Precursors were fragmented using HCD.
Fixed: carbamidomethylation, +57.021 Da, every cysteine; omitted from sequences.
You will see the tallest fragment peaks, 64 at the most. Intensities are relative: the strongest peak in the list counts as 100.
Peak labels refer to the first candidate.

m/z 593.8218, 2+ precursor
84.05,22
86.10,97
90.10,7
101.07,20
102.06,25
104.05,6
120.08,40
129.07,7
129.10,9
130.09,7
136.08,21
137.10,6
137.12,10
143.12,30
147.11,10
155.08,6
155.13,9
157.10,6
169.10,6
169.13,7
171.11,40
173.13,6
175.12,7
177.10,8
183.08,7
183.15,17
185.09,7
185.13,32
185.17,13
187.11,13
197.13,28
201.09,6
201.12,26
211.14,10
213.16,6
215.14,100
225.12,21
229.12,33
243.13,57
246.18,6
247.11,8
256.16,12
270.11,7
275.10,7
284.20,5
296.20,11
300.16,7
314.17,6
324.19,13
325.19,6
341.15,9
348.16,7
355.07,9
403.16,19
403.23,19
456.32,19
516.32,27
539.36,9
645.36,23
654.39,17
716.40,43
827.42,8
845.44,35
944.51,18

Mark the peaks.
84.05 imm. E-H2O, 86.10 imm. L/I, 101.07 imm. Q, 102.06 imm. E, 129.10 y1-H2O, 130.09 y1-NH3, 147.11 y1, 183.08 int EA-H2O, 201.09 int EA, 201.12 int EV-CO, 215.14 a2, 225.12 b2-H2O, 229.12 int EV, 243.13 b2, 300.16 int VEA, 314.17 int AEL, 324.19 b3-H2O, 403.23 y3, 516.32 y4, 645.36 y5, 716.40 y6, 827.42 y7-H2O, 845.44 y7, 944.51 y8

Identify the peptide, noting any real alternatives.
LEVEAELQQK
Posterior probability: 98%